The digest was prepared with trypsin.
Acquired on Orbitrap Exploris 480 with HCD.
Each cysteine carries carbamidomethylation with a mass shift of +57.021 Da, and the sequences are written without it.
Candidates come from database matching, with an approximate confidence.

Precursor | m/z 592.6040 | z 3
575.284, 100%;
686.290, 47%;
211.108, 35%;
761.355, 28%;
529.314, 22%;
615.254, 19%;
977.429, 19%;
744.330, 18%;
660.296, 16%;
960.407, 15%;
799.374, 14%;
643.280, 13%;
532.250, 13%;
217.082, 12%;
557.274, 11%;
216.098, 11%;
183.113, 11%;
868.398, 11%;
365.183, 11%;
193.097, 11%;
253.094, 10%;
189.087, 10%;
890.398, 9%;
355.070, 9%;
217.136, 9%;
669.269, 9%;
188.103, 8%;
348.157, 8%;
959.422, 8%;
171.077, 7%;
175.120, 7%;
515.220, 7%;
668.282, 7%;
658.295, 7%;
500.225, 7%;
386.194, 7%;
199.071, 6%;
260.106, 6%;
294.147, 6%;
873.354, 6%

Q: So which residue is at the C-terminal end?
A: Asparagine, symbol N.

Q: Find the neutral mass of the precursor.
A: Evaluating 3 × (m/z − 1.00728) gives 1774.790 Da.

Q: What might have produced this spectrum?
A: NTFHDAISETQRENN 0.99

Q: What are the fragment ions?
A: 686.29 (b6), 761.36 (y6), 615.25 (b5), 977.43 (y8), 744.33 (y6-NH3), 960.41 (y8-NH3), 799.37 (b7), 643.28 (y5-NH3), 532.25 (y4), 217.08 (int SE), 216.10 (b2), 868.40 (b8-H2O), 253.09 (int HD), 189.09 (int SE-CO), 890.40 (y7), 669.27 (b6-NH3), 188.10 (a2), 959.42 (y8-H2O), 515.22 (y4-NH3), 668.28 (b6-H2O), 658.30 (a6), 500.23 (b4), 199.07 (b2-NH3)

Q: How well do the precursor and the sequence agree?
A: The computed m/z is 592.6030; the error is therefore +1.8 ppm.

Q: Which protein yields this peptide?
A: Egg-specific protein (693022, Q17219), residues 171 to 185.

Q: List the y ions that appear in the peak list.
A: y4, y6, y7 and y8.